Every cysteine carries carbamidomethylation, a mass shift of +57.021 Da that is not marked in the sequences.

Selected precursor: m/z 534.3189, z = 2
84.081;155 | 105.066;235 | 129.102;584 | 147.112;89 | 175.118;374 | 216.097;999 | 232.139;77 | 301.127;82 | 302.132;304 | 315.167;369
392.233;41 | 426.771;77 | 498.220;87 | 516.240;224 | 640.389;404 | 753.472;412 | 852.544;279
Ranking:
1. SQVISHIRK 99%
Monoisotopic mass: 1066.6247 Da
Precursor error: -1.4 ppm
Matched intensity: 70%
Bonds covered: 4 of 8
Taxon: Pseudomonas putida
Precursor neutral mass: 1066.623 Da
Residues the ladder does not order: S1-Q2, S5-R8
Annotation:
mz,ion
84.081,imm K-NH3
129.102,y1-H2O+
147.112,y1+
216.097,b2+
315.167,b3+
426.771,y7++
640.389,y5+
753.472,y6+
852.544,y7+

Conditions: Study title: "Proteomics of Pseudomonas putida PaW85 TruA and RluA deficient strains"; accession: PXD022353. Species sampled: Pseudomonas putida KT2440. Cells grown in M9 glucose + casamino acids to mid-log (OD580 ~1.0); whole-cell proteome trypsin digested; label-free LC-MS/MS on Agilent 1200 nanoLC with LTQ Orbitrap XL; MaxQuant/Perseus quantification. The sample was digested using trypsin. The mass spectrometer used for acquisition was LTQ Orbitrap XL.